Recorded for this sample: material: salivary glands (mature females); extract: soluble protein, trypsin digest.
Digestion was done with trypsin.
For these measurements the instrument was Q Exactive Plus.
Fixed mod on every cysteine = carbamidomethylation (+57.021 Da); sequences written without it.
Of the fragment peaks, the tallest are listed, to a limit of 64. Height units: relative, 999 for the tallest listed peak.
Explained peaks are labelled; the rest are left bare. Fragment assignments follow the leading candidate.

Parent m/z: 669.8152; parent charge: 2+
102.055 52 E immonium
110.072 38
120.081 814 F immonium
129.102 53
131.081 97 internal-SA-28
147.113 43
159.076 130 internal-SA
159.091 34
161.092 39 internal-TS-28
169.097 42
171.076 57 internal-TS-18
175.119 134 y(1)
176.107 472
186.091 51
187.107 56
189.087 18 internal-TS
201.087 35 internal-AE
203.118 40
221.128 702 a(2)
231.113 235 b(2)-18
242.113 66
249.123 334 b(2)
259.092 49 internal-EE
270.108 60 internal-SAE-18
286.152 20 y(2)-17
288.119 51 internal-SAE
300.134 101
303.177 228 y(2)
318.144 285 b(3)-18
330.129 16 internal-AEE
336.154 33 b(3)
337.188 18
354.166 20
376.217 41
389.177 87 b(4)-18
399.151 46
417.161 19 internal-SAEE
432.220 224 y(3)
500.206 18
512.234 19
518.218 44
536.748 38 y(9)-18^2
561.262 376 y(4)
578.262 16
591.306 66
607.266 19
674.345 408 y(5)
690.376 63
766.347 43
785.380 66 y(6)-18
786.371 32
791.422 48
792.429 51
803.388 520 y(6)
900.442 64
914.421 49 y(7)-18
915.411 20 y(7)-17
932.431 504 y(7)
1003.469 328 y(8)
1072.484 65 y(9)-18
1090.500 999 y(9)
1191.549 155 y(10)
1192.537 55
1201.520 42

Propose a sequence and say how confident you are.
FTSAEELEEQR
Assignment confidence: 99%
Likely also present: GGQGHSELGENFTVSQTQK/3 at m/z 668.65, with y(1) 147.113, y(3) 376.217, y(5) 591.306, y(6) 690.376, b(8) 766.347, y(7) 791.422